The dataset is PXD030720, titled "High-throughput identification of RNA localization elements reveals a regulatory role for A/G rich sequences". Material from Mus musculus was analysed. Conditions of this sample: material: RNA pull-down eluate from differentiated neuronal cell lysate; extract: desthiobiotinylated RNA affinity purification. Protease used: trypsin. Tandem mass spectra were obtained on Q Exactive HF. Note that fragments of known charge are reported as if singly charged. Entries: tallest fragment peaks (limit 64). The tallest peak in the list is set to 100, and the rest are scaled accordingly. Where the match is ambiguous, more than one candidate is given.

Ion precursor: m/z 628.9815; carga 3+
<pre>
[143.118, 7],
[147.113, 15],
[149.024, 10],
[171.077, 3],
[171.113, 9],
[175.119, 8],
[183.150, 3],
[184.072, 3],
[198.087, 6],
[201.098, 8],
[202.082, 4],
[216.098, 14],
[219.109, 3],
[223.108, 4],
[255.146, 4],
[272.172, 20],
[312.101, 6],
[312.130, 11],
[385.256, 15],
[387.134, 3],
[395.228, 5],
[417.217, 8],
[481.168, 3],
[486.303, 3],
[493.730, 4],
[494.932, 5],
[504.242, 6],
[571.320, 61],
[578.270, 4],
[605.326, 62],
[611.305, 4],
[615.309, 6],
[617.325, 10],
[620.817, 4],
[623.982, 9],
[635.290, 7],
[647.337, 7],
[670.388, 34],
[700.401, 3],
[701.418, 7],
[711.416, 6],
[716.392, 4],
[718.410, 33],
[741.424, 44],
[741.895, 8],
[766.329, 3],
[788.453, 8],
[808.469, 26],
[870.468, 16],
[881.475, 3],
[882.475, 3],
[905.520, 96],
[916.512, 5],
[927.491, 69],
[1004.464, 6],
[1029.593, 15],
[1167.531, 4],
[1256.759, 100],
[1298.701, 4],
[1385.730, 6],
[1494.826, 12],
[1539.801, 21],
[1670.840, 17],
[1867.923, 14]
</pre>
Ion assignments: y1 +K = 147.113; y6 = 605.326; y7 +L = 718.410; y8 +Y = 881.475; b6 = 615.309; b10 = 1004.464; b11 +Y = 1167.531; y7-H2O = 700.401; b10-H2O^2 = 493.730; y8 13C = 882.475
Top hit: SKENGVSTNSYLGTSNVK - high
Calculated monoisotopic mass: 1883.9225 Da; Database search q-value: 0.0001; Species: Mus musculus; Measured neutral mass: 1883.923 Da